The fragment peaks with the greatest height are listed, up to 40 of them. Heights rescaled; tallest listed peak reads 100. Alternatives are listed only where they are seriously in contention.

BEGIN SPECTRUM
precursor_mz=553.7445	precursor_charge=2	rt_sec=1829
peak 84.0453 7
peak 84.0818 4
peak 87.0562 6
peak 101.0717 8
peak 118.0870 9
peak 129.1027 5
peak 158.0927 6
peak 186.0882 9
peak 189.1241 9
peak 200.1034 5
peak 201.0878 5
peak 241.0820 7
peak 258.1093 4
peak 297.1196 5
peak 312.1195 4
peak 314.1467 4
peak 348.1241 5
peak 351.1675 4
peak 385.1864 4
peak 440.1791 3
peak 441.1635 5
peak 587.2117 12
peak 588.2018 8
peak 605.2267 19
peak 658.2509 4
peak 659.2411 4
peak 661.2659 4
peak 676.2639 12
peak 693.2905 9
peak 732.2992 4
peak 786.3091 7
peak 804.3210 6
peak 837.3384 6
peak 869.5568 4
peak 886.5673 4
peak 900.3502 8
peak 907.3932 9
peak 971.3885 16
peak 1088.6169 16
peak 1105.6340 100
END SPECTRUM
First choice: QEAEM[Oxidation]AQNAV [0.99]
PTMs: oxidation on M5
Bond coverage: 6 of 9
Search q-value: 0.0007
Order not fixed by the main ion series: Q1-E2, A3-M5
Fragment matches: 118.0870 y1, 189.1241 y2, 258.1093 b2, 605.2267 b5, 676.2639 b6, 804.3210 b7, 241.0820 b2-NH3, 312.1195 b3-NH3, 440.1791 b4-H2O, 441.1635 b4-NH3, 587.2117 b5-H2O, 588.2018 b5-NH3, 658.2509 b6-H2O, 659.2411 b6-NH3, 786.3091 b7-H2O, 900.3502 b8-H2O, 971.3885 b9-H2O, 101.0717 a1, 314.1467 internal AQN, 348.1241 internal AEM[Oxidation], 385.1864 internal AQNA, 84.0453 imm E-H2O, 87.0562 imm N

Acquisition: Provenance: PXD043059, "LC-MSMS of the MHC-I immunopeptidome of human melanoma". The sample derives from Homo sapiens. Sample details: extract: MHC class I immunoprecipitated peptides. The peptides were measured without protease digestion. The data come from orbitrap.